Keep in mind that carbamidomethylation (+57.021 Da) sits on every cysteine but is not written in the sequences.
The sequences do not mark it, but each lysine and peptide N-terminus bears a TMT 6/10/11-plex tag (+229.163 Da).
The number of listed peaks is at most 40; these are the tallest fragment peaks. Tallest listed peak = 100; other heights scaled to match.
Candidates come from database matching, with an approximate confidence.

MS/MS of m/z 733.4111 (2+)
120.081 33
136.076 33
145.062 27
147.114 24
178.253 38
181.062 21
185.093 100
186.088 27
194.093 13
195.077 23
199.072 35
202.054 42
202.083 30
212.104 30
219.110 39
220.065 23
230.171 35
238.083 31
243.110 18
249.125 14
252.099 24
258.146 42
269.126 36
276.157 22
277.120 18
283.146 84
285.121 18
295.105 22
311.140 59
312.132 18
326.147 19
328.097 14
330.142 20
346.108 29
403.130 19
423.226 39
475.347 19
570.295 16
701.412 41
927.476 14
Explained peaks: none made
Best hit: not identified

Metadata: Sample from Desulfitobacterium hafniense DCB-2. The sample: strain: DCB-2; material: cells; extract: OFF-Gel peptide fraction; fraction: 06. The peptides come from proteins digested with trypsin. MS instrument: Orbitrap Fusion Lumos | fragmentation: HCD.